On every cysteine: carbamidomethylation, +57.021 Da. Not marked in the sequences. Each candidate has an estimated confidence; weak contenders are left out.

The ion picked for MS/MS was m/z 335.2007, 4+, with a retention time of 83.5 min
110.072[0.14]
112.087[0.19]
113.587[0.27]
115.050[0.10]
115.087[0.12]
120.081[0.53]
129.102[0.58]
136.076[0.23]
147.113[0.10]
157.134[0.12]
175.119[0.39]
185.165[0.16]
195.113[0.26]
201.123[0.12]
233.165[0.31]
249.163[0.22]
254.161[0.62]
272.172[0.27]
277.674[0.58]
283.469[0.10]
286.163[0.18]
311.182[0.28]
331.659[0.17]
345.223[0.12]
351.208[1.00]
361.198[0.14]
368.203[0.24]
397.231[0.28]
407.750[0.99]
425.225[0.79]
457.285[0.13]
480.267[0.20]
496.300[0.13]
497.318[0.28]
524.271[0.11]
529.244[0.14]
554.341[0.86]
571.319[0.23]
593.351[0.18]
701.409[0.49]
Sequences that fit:
1. RPGGGVIFGPKPR, very high
Formula: C61H100N20O14 | Theoretical neutral mass: 1336.7728 Da | Error: +0.7 ppm | Backbone bonds with an ion: 10 of 12 | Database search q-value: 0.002 | Observed mass: 1336.774 Da
Labelled peaks:
175.119 y1+
272.172 y2+
497.318 y4+
249.163 y4++
554.341 y5+
277.674 y5++
701.409 y6+
351.208 y6++
407.750 y7++
457.285 y8++
254.161 b2+
311.182 b3+
368.203 b4+
425.225 b5+
397.231 a5+
115.050 int GG
112.087 imm(R-NH3)
120.081 imm(F)

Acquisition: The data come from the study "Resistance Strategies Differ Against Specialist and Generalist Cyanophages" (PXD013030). The sample: organism: Synechococcus; treatment: cyanophage infection. Digestion protease: trypsin. Which instrument and fragmentation? Q Exactive and HCD.